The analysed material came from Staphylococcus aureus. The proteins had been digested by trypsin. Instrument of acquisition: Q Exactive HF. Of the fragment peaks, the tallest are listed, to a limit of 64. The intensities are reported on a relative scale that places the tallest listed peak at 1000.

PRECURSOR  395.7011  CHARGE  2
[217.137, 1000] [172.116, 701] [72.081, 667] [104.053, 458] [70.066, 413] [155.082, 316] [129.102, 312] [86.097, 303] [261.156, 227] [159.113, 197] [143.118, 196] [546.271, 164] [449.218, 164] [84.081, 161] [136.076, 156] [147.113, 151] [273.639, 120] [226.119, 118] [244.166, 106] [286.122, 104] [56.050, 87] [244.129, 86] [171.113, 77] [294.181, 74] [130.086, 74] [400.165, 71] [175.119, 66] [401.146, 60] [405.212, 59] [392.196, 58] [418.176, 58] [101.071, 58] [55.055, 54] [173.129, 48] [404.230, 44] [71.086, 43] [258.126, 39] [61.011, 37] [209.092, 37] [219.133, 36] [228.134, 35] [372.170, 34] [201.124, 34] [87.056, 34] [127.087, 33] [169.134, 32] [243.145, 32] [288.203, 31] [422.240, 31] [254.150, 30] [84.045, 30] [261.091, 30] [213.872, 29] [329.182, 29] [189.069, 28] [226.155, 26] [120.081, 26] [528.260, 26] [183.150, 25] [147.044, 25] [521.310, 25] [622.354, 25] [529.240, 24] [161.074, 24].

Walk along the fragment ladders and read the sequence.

The precursor ion at m/z 395.7011 carries charge 2+, so its neutral mass is 789.388 Da.

Starting from water plus a proton (19.018), the y series reads from the C-terminus:
y1 147.113: +128.095 = K
y2 261.156: +114.043 = N
y3 392.196: +131.040 = M
y4 449.218: +57.022 = G
y5 546.271: +97.053 = P
MH+ - last y ion: 244.12 = a gap that could be F + P, or L/I + M

Sequence with mass gaps: (244.12 Da)PGMNK.

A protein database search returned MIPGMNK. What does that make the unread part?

MI accounts for the 244.12 gap (calc. 244.125).
Total: 789.388 Da calculated, 789.388 Da from the precursor.

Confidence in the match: 0.98
Annotation: y1 +K at 147.113, y2 +N at 261.156, y3 +M at 392.196, y4 +G at 449.218, y5 +P at 546.271, y5 2+ at 273.639, y1-H2O at 129.102, y1-NH3 at 130.086, y2-H2O at 243.145, y2-NH3 at 244.129, y5-NH3 at 529.240, a2 at 217.137, internal PG-CO at 127.087, internal PG at 155.082, internal GM-CO at 161.074, internal GM at 189.069, internal PGM at 286.122, internal PGMN at 400.165, immonium P at 70.066, immonium K-NH3 at 84.081, immonium L/I at 86.097, immonium N at 87.056, immonium M at 104.053